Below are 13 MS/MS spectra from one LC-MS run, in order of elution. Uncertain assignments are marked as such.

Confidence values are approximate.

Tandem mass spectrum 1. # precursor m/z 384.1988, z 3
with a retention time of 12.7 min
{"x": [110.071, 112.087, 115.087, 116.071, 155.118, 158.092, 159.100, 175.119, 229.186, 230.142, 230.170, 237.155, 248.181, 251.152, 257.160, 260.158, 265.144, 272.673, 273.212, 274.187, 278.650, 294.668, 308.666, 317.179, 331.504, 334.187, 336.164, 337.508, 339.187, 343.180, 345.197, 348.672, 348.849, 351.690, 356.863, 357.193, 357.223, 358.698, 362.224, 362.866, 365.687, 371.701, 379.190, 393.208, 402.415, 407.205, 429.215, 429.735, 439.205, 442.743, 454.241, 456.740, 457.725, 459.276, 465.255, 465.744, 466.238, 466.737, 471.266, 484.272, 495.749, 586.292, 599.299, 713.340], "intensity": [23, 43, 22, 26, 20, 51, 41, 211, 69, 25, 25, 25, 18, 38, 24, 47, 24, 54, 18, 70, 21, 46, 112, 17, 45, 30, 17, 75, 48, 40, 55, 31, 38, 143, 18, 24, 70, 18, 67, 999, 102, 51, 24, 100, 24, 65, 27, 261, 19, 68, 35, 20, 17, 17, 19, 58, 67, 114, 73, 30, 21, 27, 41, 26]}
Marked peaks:
mz,ion
112.087,R-NH3 immonium
158.092,y1-NH3
175.119,y1
230.170,intact tag
251.152,b2^2+
257.160,y2-NH3
274.187,y2
308.666,b3^2+
345.197,b1
357.223,y3-CH4SO
362.866,precursor-CH4SO^3+
365.687,b4^2+
439.205,b5^2+
471.266,y4-CH4SO
484.272,b2-NH3
586.292,y5-CH4SO
599.299,b3-NH3
713.340,b4-NH3
Rank 1: [+229.1629]-DRDNM[+15.9949]VR (secure, 99%)
Formula: C42[13C]4H80N15[15N]O16S
Matched intensity: 49%
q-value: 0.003

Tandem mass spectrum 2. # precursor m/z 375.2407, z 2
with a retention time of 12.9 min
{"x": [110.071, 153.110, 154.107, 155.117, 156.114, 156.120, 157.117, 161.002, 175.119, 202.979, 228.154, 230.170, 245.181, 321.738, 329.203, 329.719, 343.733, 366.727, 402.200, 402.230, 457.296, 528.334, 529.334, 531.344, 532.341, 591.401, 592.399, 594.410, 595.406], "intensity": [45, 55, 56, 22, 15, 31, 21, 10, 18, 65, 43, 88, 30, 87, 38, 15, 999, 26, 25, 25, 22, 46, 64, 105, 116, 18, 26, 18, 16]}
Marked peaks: none
Rank 1: none found

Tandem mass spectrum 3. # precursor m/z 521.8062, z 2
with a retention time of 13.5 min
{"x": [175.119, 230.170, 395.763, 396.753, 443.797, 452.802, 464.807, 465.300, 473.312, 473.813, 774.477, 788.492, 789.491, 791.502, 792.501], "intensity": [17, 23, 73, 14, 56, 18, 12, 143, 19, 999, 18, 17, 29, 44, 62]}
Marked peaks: none
Rank 1: no confident match

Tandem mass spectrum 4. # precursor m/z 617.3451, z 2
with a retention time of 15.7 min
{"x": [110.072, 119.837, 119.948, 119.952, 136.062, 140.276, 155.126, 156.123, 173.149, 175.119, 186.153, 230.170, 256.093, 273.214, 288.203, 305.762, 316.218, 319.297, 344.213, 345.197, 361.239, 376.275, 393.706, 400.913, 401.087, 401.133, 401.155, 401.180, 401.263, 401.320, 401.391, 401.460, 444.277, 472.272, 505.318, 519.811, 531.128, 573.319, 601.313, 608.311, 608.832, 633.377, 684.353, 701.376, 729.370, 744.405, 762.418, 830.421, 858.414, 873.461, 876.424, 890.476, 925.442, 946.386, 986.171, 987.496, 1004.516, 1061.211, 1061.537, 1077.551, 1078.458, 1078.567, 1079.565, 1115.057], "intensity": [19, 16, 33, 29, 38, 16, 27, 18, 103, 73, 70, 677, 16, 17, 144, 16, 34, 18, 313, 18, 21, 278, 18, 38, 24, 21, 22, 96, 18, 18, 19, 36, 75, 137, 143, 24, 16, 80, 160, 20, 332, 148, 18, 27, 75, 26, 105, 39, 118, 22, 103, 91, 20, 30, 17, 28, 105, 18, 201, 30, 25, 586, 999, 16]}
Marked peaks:
mz,ion
230.170,intact tag
316.218,a1
344.213,b1
376.275,y1
505.318,y2
573.319,a4
601.313,b4
608.832,precursor-NH3^2+
633.377,y4
701.376,a6
729.370,b6
830.421,a7
858.414,b7
890.476,y7
Rank 1: [+229.1629]-NAADGAEK[+229.1629] (uncertain, 45%)

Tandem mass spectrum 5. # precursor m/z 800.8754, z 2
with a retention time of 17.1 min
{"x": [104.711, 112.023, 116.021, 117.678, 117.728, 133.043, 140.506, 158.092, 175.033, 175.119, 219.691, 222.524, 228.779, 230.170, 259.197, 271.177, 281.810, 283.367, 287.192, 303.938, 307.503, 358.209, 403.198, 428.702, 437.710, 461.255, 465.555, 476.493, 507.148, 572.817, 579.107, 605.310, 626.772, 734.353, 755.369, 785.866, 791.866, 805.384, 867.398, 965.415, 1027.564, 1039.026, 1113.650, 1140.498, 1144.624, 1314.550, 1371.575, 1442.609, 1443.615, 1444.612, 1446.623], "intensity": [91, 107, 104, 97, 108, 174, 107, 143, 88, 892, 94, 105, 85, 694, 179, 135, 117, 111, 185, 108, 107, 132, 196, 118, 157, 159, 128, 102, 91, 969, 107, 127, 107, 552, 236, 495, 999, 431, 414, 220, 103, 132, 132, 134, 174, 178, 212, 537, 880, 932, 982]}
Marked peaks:
mz,ion
133.043,C(cam) immonium
158.092,y1-NH3
175.119,y1
230.170,intact tag
259.197,a1
271.177,y2-NH3
287.192,b1
358.209,y3-NH3
461.255,b3
605.310,b5
734.353,b6
791.866,precursor-H2O^2+
805.384,b7
867.398,y8
965.415,b8
1140.498,y11
1314.550,y13
Rank 1: [+229.1629]-GSSGSEAC[+57.0215]SSSSLR (probable, 95%)
Formula: C58[13C]4H106N19[15N]O27S
Matched intensity: 41%
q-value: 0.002

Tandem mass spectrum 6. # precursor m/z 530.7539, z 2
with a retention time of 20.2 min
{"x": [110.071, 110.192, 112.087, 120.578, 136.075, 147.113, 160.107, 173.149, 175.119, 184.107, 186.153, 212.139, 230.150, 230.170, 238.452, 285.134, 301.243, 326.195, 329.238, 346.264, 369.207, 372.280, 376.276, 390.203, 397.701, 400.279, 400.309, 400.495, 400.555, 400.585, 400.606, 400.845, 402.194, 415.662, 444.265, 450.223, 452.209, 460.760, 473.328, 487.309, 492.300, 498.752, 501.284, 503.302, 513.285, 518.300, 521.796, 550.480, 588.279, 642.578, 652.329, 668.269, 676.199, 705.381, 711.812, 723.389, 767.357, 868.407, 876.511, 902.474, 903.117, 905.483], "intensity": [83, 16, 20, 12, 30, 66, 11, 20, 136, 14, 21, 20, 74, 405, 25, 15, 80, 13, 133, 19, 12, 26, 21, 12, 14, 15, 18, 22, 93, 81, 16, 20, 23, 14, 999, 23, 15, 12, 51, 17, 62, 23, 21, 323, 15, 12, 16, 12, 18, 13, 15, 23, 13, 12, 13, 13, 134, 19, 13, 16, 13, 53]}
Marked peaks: none
Rank 1: no peptide assigned

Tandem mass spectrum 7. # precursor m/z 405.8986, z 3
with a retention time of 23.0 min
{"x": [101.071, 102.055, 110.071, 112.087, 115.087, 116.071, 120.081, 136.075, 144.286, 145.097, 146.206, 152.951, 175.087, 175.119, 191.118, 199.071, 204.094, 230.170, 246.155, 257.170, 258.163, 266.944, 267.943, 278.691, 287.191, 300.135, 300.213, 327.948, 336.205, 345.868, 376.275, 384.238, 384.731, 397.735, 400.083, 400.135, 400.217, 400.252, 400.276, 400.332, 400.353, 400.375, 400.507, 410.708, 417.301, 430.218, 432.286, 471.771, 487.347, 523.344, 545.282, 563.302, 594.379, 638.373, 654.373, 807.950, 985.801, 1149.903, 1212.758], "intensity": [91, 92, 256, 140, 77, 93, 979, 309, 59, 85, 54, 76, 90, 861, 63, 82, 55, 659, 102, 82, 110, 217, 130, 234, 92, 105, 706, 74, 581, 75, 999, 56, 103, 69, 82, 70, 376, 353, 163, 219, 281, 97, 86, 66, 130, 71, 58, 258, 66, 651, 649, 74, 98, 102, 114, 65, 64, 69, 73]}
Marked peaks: none
Rank 1: not identified

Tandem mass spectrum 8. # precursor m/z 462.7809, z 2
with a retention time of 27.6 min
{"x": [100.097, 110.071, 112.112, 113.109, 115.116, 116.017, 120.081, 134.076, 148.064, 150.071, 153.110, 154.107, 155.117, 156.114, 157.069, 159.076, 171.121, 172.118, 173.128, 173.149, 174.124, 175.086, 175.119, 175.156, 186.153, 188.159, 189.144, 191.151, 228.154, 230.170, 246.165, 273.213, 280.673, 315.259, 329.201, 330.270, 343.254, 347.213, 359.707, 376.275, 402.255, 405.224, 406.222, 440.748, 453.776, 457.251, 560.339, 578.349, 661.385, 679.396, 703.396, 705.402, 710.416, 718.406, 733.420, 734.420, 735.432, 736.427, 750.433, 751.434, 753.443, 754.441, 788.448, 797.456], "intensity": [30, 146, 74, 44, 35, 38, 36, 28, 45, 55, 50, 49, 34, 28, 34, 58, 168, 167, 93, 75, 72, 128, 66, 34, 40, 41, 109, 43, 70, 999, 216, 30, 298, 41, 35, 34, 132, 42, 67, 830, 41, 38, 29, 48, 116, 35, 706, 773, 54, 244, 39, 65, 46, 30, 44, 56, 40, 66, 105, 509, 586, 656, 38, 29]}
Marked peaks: none
Rank 1: none found

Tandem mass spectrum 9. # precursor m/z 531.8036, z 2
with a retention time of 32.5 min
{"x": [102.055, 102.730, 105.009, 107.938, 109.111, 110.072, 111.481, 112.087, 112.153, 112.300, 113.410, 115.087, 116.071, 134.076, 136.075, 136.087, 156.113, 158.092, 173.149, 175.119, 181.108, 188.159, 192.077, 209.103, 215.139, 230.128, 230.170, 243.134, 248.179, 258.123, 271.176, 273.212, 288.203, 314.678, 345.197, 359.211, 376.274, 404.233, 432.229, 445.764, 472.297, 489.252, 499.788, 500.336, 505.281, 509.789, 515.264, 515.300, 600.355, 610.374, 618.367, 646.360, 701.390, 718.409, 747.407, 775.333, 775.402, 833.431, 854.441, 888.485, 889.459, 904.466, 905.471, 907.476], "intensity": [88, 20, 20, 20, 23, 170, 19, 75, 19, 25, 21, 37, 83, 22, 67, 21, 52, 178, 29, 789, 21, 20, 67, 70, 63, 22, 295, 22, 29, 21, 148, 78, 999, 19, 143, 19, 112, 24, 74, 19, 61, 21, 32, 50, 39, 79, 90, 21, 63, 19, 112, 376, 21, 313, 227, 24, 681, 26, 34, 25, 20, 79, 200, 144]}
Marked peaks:
mz,ion
102.055,E immonium
112.087,R-NH3 immonium
158.092,y1-NH3
175.119,y1
215.139,internal TL
230.170,intact tag
243.134,internal LE
271.176,y2-NH3
288.203,y2
345.197,b1
404.233,a2
432.229,b2
505.281,a3
515.264,b3-H2O
618.367,a4
646.360,b4
718.409,y6
747.407,a5
775.402,b5
888.485,b6
Rank 1: [+229.1629]-DSTLEIR (uncertain, 40%)

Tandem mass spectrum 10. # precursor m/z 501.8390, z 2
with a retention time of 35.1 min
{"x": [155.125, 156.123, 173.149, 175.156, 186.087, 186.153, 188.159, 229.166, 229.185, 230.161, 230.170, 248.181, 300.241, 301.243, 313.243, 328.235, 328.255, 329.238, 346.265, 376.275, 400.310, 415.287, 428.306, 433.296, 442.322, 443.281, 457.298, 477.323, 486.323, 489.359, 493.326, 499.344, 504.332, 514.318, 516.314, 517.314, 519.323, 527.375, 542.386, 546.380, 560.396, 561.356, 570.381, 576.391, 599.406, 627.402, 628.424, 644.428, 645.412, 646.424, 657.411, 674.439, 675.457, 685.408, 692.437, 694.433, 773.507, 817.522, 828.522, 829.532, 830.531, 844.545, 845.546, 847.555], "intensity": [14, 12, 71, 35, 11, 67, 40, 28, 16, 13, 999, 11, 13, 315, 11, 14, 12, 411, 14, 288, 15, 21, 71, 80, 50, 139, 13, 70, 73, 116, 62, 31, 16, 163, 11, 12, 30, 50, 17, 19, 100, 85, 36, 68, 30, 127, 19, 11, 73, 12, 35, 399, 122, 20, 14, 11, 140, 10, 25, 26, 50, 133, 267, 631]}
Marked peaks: none
Rank 1: no reliable match

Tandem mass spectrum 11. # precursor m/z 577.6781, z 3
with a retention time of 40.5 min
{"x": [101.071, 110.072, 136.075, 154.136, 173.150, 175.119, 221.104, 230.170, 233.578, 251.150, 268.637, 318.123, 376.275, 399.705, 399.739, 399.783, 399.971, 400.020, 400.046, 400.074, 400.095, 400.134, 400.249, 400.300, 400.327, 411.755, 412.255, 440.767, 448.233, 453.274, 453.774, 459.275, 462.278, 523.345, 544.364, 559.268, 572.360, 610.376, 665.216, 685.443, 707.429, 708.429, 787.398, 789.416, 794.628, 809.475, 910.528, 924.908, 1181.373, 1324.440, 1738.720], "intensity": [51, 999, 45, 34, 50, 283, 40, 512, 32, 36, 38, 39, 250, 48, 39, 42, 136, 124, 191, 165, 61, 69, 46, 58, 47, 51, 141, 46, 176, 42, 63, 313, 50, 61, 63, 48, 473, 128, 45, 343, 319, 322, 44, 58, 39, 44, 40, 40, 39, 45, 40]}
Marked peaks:
mz,ion
101.071,Q immonium
110.072,H immonium
230.170,intact tag
251.150,internal IH
376.275,y1
411.755,b5^2+
453.274,b6-H2O^2+
459.275,b2
462.278,b6^2+
523.345,y2
544.364,a3
572.360,b3
610.376,y3
685.443,b4
707.429,y4
Rank 1: [+229.1629]-TQIIHTTPSFK[+229.1629] (secure, 99%)
Formula: C74[13C]8H133N17[15N]2O21
Matched intensity: 57%
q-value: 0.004

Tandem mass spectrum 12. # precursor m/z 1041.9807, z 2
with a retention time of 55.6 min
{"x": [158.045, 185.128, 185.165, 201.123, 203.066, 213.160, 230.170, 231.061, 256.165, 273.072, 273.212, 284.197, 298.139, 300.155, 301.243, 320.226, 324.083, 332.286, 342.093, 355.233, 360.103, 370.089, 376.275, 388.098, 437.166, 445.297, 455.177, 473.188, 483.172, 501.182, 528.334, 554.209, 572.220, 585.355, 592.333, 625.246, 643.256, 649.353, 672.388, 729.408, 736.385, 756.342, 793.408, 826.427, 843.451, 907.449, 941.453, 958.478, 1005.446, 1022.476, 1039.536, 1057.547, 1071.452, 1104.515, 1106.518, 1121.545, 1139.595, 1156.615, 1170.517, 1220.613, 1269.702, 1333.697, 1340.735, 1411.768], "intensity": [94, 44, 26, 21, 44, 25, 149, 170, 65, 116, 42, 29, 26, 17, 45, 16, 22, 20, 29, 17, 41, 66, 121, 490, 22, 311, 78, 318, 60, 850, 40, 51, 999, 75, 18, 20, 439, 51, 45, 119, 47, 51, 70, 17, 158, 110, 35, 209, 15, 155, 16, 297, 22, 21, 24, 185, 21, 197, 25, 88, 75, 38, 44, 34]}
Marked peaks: none
Rank 1: none found

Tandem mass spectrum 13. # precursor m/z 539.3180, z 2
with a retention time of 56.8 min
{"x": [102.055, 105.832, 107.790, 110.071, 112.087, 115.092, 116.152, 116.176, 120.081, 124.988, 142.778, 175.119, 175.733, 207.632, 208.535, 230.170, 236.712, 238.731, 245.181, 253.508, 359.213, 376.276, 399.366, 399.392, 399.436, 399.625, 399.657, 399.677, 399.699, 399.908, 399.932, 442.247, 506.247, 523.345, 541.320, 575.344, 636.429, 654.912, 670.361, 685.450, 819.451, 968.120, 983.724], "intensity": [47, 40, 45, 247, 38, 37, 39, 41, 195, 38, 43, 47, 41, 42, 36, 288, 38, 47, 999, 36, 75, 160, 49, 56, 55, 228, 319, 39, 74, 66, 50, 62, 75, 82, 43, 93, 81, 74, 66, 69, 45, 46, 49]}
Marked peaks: none
Rank 1: unknown

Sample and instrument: The sample was sourced from Rattus norvegicus. Cleavage enzyme: trypsin. The spectra come from Q Exactive, and fragmentation was by HCD.